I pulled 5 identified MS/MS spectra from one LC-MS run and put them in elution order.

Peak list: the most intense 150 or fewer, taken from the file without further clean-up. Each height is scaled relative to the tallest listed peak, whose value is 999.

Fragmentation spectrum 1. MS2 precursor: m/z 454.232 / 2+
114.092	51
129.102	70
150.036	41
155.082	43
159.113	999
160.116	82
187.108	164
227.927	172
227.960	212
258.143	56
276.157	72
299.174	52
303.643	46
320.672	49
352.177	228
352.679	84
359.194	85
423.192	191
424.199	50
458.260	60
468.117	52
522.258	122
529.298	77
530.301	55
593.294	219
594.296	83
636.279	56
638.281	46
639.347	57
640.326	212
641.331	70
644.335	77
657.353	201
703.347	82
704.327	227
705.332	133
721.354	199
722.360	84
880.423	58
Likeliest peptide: SVQAVM(+15.99)EK (99%)
PTMs: oxidation on M6; Elemental formula: C37H66N10O14S; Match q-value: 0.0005; Order not shown by the fragments: S1-V2, E7-K8
Interpreted peaks: 129.102 (y1-H2O); 159.113 (a2); 160.116 (a2 M+1); 187.108 (b2); 258.143 (y2-H2O); 276.157 (y2); 299.174 (VQA internal); 352.177 (y6-H2O 2+); 352.679 (y6-H2O 2+ M+1); 359.194 (y3-CH4SO); 423.192 (y3); 424.199 (y3 M+1); 458.260 (y4-CH4SO); 522.258 (y4); 529.298 (y5-CH4SO); 530.301 (y5-CH4SO M+1); 593.294 (y5); 594.296 (y5 M+1); 657.353 (y6-CH4SO); 703.347 (y6-H2O); 704.327 (y6-NH3); 705.332 (y6-NH3 M+1); 721.354 (y6); 722.360 (y6 M+1)

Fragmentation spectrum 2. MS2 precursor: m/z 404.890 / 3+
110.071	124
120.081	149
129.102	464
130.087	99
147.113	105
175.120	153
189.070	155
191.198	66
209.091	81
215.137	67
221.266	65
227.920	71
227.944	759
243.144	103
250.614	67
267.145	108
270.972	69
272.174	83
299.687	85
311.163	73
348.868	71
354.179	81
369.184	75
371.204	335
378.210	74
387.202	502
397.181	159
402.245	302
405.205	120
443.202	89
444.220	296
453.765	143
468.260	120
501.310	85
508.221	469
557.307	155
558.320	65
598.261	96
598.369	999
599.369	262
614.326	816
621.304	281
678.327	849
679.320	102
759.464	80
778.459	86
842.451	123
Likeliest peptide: NKQPM(+15.99)PVNIR (99%)
PTMs: oxidation on M5; Elemental formula: C51H89N17O15S; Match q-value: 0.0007; Order not shown by the fragments: N1-K2, N8-I9
Interpreted peaks: 175.120 (y1); 243.144 (b2); 299.687 (y5 2+); 354.179 (b3-NH3); 371.204 (b3); 402.245 (y3); 468.260 (b4); 501.310 (y4); 598.261 (b5-NH3); 598.369 (y5); 599.369 (y5 M+1); 778.459 (y7-CH4SO); 842.451 (y7)

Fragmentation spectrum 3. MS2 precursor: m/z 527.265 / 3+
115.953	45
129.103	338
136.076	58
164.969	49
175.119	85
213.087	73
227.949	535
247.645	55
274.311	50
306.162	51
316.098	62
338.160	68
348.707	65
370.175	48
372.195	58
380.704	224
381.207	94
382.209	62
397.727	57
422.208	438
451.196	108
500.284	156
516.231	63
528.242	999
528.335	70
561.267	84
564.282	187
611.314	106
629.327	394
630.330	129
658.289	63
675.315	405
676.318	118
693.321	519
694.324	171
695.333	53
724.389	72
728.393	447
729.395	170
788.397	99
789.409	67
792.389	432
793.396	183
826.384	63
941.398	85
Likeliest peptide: VKEGM(+15.99)NIVEIM(+15.99)ER (99%)
PTMs: oxidation on M5 and oxidation on M11; Elemental formula: C65H114N18O23S2; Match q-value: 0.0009; Source protein: Peptidyl-prolyl cis-trans isomerase (Ppia, G5BIL3); Species: Heterocephalus glaber; Order not shown by the fragments: V1-M5, M11-E12
Interpreted peaks: 175.119 (y1); 338.160 (b6 2+); 451.196 (y3); 500.284 (y4-CH4SO); 561.267 (b5); 564.282 (y4); 611.314 (b6-CH4SO); 629.327 (y5-CH4SO); 630.330 (y5-CH4SO M+1); 658.289 (b6-NH3); 675.315 (b6); 676.318 (b6 M+1); 693.321 (y5); 694.324 (y5 M+1); 695.333 (y5 M+2); 728.393 (y6-CH4SO); 729.395 (y6-CH4SO M+1); 788.397 (b7); 792.389 (y6); 793.396 (y6 M+1)

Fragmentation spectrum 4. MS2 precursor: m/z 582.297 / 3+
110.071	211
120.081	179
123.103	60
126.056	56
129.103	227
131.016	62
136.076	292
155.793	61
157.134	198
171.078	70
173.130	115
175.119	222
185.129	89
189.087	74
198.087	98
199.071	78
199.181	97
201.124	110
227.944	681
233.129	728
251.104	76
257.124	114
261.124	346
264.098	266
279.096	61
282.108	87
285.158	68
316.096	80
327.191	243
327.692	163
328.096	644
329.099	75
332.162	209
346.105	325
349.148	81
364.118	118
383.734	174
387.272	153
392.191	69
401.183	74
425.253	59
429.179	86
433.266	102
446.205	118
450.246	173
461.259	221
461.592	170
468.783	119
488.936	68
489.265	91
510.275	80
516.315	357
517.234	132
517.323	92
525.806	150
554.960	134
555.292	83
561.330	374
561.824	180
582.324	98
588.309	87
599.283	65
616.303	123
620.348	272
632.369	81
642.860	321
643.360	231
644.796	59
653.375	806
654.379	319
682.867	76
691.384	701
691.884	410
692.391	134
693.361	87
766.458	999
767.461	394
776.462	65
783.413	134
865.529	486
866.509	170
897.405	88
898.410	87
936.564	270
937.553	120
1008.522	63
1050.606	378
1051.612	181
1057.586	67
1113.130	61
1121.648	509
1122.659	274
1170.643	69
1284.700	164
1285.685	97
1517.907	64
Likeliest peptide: ESM(+15.99)PYANAVIHEVLR (99%)
PTMs: oxidation on M3; Elemental formula: C76H121N21O24S; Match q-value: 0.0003; Order not shown by the fragments: E1-M3, V13-L14
Interpreted peaks: 110.071 (imm. H); 136.076 (imm. Y); 175.119 (y1); 189.087 (a2); 199.071 (b2-H2O); 233.129 (PY-CO internal); 257.124 (ANA internal); 261.124 (PY internal); 285.158 (NAV internal); 327.191 (y5 2+); 327.692 (y5 2+ M+1); 332.162 (PYA internal); 346.105 (b3-H2O); 349.148 (YAN internal); 364.118 (b3); 383.734 (y6 2+); 387.272 (y3); 433.266 (y7 2+); 446.205 (PYAN internal); 461.259 (y12 3+); 461.592 (y12 3+ M+1); 468.783 (y8 2+); 516.315 (y4); 517.323 (y4 M+1); 525.806 (y9 2+); 561.330 (y10 2+); 642.860 (y11 2+); 643.360 (y11 2+ M+1); 653.375 (y5); 654.379 (y5 M+1); 682.867 (y12-NH3 2+); 691.384 (y12 2+); 691.884 (y12 2+ M+1); 692.391 (y12 2+ M+2); 766.458 (y6); 767.461 (y6 M+1); 865.529 (y7); 936.564 (y8); 1050.606 (y9); 1051.612 (y9 M+1); 1121.648 (y10); 1122.659 (y10 M+1); 1284.700 (y11)

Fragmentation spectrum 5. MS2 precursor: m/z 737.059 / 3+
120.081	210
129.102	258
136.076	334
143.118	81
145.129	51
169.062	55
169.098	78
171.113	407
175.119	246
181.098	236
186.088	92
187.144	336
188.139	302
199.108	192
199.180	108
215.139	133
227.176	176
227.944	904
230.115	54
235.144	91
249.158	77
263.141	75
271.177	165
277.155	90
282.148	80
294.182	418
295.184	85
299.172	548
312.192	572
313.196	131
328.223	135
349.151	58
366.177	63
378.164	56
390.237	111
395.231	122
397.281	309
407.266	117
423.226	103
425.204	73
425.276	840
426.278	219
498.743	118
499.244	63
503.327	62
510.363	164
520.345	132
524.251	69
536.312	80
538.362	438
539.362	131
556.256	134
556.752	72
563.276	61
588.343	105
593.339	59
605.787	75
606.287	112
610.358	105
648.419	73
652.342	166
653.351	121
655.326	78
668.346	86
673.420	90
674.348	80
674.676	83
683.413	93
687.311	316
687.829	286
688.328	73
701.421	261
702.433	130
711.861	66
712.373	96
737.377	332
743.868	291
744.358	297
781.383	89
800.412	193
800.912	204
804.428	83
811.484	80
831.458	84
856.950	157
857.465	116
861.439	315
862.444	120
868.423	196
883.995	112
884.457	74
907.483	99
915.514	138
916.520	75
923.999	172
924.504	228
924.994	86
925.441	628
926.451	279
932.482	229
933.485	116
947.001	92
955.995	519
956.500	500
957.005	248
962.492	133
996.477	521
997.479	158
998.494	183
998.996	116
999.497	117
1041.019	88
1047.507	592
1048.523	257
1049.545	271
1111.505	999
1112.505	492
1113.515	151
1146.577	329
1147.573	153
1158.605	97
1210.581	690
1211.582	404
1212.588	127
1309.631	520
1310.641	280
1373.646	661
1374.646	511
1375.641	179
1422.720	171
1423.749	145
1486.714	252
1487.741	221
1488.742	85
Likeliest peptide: IGQPTLLLYVDAGSETM(+15.99)TKR (99%)
PTMs: oxidation on M17; Elemental formula: C96H161N25O32S; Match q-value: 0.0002; Source protein: Adenylate kinase isoenzyme 1 (Ak1, G5BLG1); Species: Heterocephalus glaber; Order not shown by the fragments: I1-G2, T16-K19
Interpreted peaks: 136.076 (imm. Y); 143.118 (a2); 171.113 (b2); 175.119 (y1); 271.177 (a3); 282.148 (b3-NH3); 294.182 (PTL-H2O internal); 295.184 (PTL-H2O internal M+1); 299.172 (b3); 312.192 (PTL internal); 313.196 (PTL internal M+1); 328.223 (TLL internal); 378.164 (YVD internal); 390.237 (LLY internal); 425.276 (PTLL internal); 426.278 (PTLL internal M+1); 498.743 (y9 2+); 499.244 (y9 2+ M+1); 538.362 (PTLLL internal); 539.362 (PTLLL internal M+1); 556.256 (y10 2+); 588.343 (y5-CH4SO); 593.339 (b6-NH3); 605.787 (y11 2+); 606.287 (y11 2+ M+1); 610.358 (b6); 652.342 (y5); 653.351 (y5 M+1); 655.326 (y12-CH4SO 2+); 687.311 (y12 2+); 701.421 (PTLLLY internal); 711.861 (y13-CH4SO 2+); 743.868 (y13 2+); 781.383 (y6); 800.412 (y14 2+); 800.912 (y14 2+ M+1); 856.950 (y15 2+); 861.439 (y8-CH4SO); 862.444 (y8-CH4SO M+1); 868.423 (y7); 907.483 (y16 2+); 923.999 (y17-CH4SO 2+); 924.504 (y17-CH4SO 2+ M+1); 925.441 (y8); 926.451 (y8 M+1); 932.482 (y9-CH4SO); 933.485 (y9-CH4SO M+1); 947.001 (y17-H2O 2+); 955.995 (y17 2+); 956.500 (y17 2+ M+1); 957.005 (y17 2+ M+2); 996.477 (y9); 997.479 (y9 M+1); 1047.507 (y10-CH4SO); 1111.505 (y10); 1112.505 (y10 M+1); 1113.515 (y10 M+2); 1146.577 (y11-CH4SO); 1147.573 (y11-CH4SO M+1); 1210.581 (y11); 1211.582 (y11 M+1); 1212.588 (y11 M+2); 1309.631 (y12-CH4SO); 1310.641 (y12-CH4SO M+1); 1373.646 (y12); 1374.646 (y12 M+1); 1375.641 (y12 M+2); 1422.720 (y13-CH4SO); 1486.714 (y13)

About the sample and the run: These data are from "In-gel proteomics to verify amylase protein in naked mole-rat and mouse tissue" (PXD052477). The study's record names Mus musculus and Heterocephalus glaber. The study asks how naked mole-rat hearts handle glycogen under anoxia and whether amylase protein is present in naked mole-rat and mouse organs. Heart, liver and brain homogenates from both species were separated by SDS-PAGE, and bands in the expected amylase size ranges were excised and analysed by proteomics to verify amylase. Digestion was done with trypsin. Peptides were fragmented with HCD and the spectra were recorded on Orbitrap Exploris 480.